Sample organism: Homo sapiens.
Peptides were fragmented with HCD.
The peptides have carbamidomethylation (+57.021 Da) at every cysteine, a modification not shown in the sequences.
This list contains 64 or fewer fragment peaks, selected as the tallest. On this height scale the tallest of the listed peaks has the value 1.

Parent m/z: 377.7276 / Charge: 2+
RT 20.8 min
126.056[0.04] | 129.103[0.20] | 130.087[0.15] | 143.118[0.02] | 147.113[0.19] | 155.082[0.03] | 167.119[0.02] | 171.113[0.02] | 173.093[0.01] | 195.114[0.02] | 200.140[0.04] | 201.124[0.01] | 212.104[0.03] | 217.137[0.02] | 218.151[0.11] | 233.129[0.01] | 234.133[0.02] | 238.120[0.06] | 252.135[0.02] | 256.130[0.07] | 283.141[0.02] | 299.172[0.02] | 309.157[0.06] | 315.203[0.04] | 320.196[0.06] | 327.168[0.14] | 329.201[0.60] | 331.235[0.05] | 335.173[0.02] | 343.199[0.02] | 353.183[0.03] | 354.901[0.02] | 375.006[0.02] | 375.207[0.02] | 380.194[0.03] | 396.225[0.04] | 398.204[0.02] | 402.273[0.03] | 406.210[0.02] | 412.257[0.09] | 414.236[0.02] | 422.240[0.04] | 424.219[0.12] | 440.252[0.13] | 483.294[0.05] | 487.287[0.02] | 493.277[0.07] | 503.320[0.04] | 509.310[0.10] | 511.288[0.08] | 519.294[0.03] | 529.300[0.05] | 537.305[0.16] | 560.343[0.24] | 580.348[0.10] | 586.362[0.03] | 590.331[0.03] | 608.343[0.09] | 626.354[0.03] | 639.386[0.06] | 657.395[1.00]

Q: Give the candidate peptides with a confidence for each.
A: {"PPGTALAK": "firm"}

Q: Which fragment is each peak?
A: 129.103 [y1-H2O], 130.087 [y1-NH3], 147.113 [y1], 155.082 [int. PG], 167.119 [a2], 173.093 [int. TA], 195.114 [b2], 200.140 [y2-H2O], 201.124 [y2-NH3], 218.151 [y2], 238.120 [int. PGT-H2O], 252.135 [b3], 256.130 [int. PGT], 320.196 [y7-H2O^2+], 327.168 [int. PGTA], 329.201 [y7^2+], 331.235 [y3], 335.173 [b4-H2O], 343.199 [int. GTAL], 353.183 [b4], 396.225 [a5], 402.273 [y4], 406.210 [b5-H2O], 424.219 [b5], 440.252 [int. PGTAL], 503.320 [y5], 509.310 [a6], 511.288 [int. PGTALA], 519.294 [b6-H2O], 537.305 [b6], 560.343 [y6], 580.348 [a7], 590.331 [b7-H2O], 608.343 [b7], 639.386 [y7-H2O], 657.395 [y7]

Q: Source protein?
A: Mediator of RNA polymerase II transcription subunit 24 (MED24, O75448), residues 804 to 811.

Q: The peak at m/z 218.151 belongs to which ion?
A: m/z 218.151 represents y2, namely the last 2 residues (AK), charge 1+.